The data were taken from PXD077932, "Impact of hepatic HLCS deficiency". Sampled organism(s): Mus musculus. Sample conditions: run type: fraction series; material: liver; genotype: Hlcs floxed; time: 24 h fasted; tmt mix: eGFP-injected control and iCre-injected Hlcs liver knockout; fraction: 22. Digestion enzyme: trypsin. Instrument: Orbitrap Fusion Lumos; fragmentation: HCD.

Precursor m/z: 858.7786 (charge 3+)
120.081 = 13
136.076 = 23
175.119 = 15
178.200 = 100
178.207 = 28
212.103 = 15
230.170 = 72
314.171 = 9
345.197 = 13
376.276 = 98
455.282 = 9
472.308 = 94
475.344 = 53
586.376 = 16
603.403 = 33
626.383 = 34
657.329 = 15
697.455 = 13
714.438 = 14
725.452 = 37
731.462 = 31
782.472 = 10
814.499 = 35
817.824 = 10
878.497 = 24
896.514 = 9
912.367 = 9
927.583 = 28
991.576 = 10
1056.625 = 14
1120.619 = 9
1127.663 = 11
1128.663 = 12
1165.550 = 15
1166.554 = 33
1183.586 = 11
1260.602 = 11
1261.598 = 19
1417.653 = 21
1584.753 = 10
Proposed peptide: K[TMT6plex]NPGVGNGDDEAAELM[Oxidation]QQVK[TMT6plex]
Estimated confidence: moderate, 80%
Other candidates: [TMT6plex]-KNPGVGNGDDEAAELM[Oxidation]QQVK[TMT6plex] [very low, 20%]
Identified fragments, assuming the first: {"y1+": 376.276, "b2+": 472.308, "cleaved tag": 230.170, "y2+": 475.344, "b5+": 725.452, "y5-CH4SO+": 814.499, "b4+": 626.383, "y3+": 603.403, "b10-NH3+": 1166.554, "y4+": 731.462, "y6-CH4SO+": 927.583, "y5+": 878.497, "y3-NH3+": 586.376, "internal NP": 212.103, "y7-CH4SO+": 1056.625, "y4-NH3+": 714.438, "a5+": 697.455, "y8-CH4SO+ 13C": 1128.663, "b10+": 1183.586, "y8-CH4SO+": 1127.663, "b6+": 782.472, "y6+": 991.576, "internal AEL": 314.171, "b2-NH3+": 455.282, "b7+": 896.514, "y7+": 1120.619}